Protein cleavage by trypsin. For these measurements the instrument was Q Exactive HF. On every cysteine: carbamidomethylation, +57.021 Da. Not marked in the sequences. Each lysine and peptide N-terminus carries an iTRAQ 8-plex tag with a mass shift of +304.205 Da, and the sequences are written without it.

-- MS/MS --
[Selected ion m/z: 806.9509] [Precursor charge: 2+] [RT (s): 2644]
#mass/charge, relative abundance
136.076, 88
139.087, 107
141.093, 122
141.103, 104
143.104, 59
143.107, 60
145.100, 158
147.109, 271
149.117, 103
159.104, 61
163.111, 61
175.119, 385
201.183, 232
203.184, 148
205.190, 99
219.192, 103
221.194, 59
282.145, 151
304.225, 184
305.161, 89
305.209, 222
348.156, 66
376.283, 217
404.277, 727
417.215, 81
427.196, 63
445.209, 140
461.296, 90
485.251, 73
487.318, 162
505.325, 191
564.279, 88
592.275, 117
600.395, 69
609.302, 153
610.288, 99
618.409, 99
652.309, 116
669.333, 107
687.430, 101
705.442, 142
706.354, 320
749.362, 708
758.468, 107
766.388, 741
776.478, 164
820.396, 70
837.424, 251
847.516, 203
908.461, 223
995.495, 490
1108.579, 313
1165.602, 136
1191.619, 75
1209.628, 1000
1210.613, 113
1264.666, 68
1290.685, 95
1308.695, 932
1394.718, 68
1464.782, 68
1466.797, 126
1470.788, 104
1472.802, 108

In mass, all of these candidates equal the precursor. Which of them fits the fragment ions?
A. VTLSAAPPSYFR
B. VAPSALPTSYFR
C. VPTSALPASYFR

Selected: A, VTLSAAPPSYFR. Totals of matched b and y ions: 15 for A, 4 for B and 4 for C.

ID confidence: 99%
Labelled peaks: 1209.628 [y11]; 766.388 [y6]; 404.277 [b1]; 749.362 [y6-NH3]; 995.495 [y9]; 175.119 [y1]; 1108.579 [y10]; 837.424 [y7]; 908.461 [y8]; 376.283 [a1]; 847.516 [b6]; 505.325 [b2]; 776.478 [b5]; 487.318 [b2-H2O]; 282.145 [PPS internal]; 705.442 [b4]; 445.209 [PPSY internal]; 592.275 [PPSYF internal]; 652.309 [y5-NH3]; 669.333 [y5]; 758.468 [b5-H2O]; 687.430 [b4-H2O]; 618.409 [b3]; 305.161 [y2-NH3]; 136.076 [immonium Y]; 1191.619 [y11-H2O]; 485.251 [y3]; 820.396 [y7-NH3]; 600.395 [b3-H2O]; 348.156 [PSY internal]